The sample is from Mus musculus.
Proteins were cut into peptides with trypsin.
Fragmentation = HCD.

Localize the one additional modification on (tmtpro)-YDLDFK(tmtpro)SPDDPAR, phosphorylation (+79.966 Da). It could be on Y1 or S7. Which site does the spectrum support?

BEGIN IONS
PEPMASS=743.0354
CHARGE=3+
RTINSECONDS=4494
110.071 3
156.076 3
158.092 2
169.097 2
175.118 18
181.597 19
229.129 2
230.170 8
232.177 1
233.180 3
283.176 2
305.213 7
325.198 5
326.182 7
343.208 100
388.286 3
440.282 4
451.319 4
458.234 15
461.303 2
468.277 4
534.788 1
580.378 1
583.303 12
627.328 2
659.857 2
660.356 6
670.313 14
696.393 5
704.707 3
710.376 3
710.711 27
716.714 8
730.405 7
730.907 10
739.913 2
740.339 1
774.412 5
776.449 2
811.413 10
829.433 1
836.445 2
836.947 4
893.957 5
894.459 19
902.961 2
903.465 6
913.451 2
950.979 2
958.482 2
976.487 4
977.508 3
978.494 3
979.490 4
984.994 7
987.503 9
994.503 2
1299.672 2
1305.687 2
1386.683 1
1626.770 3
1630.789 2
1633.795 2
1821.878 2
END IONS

It is on S7, making the peptide (tmtpro)-YDLDFK(tmtpro)S(ph)PDDPAR. The observation of b2+ at 583.303, b3+ at 696.393 and b4+ at 811.413 is consistent with S7 and inconsistent with Y1.

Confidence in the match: 99%
Ions assigned: y1+ 175.118, y3+ 343.208, y4+ 458.234, y6+ 670.313, b1+ 468.277, b2+ 583.303, b3+ 696.393, b4+ 811.413, b5+ 958.482, y1-NH3+ 158.092, y2-NH3+ 229.129, y3-H2O+ 325.198, y3-NH3+ 326.182, y9-H3PO4++ 659.857, y11-H2O+ 1626.770, b7-H3PO4++ 730.405, b9-H3PO4++ 836.445, b10-H3PO4++ 893.957, a1+ 440.282, parent-H3PO4+++ 710.376, internal PA 169.097, internal FK(tmtpro) 580.378, cleaved tag 305.213, b7-H3PO4++ iso1 730.907